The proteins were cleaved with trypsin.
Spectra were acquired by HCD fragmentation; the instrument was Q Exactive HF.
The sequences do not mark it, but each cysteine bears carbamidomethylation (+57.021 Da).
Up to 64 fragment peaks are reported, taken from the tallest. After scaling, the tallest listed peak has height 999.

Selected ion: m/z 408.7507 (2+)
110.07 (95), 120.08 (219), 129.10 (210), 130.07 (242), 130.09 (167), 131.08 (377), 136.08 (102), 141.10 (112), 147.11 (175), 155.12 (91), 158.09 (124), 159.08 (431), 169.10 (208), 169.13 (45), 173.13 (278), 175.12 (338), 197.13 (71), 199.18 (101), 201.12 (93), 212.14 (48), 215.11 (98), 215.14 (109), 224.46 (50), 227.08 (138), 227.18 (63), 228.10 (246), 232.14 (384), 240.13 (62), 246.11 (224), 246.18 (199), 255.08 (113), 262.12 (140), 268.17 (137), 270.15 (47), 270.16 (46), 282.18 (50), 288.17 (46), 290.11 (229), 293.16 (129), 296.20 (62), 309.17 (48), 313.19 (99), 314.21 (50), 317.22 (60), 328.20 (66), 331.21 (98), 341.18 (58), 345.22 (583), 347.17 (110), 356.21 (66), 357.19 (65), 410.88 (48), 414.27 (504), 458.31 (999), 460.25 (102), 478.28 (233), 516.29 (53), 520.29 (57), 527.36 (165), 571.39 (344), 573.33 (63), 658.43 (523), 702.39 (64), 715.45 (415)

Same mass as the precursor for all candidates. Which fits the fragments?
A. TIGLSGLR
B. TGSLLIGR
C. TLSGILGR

B

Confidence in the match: 99%
Peak assignments:
131.08	a2
158.09	y1-17
159.08	b2
173.13	int(SL-28)
175.12	y1
199.18	int(LL-28)
201.12	int(SL)
215.11	y2-17
227.18	int(LL)
228.10	b3-18
232.14	y2
246.11	b3
296.20	int(SLL-18)
314.21	int(SLL)
328.20	y3-17
341.18	b4-18
345.22	y3
458.31	y4
571.39	y5
658.43	y6
715.45	y7